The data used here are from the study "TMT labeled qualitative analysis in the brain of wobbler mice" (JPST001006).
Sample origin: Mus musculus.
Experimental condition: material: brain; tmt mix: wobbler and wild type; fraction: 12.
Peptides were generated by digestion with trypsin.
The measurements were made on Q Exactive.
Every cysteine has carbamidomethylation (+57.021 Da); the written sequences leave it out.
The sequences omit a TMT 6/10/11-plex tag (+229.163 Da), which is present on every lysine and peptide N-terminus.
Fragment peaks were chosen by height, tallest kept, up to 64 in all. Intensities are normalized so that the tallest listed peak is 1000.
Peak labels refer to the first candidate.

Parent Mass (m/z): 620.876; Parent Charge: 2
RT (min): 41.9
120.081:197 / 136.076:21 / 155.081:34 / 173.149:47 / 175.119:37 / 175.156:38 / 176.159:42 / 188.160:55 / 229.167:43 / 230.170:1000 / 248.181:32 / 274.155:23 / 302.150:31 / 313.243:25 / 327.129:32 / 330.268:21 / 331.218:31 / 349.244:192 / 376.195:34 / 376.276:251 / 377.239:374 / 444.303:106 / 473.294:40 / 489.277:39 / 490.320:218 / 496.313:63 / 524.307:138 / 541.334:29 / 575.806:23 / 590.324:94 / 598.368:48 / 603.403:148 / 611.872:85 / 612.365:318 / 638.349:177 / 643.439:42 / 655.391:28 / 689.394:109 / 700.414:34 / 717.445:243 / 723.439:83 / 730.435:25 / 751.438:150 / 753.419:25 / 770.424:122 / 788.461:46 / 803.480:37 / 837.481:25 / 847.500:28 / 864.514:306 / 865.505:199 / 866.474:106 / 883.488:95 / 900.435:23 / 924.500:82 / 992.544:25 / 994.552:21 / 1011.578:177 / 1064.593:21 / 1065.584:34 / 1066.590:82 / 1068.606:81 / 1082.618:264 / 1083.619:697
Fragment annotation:
- y1 +K, 376.28
- y3 +RA, 603.40
- y5 +GG, 717.45
- y6 +F, 864.51
- b1 +F, 377.24
- b2 +F, 524.31
- b4 +GG, 638.35
- b6 +RA, 865.51
- y6-NH3, 847.50
- a1, 349.24
- a2, 496.31
- precursor-H2O(2+), 611.87
- precursor-NH3(2+), 612.37
- imm. F, 120.08
- intact tag, 230.17
Candidate: FFGGRAK
Match probability: 75%
Other possibilities: none of these [25%]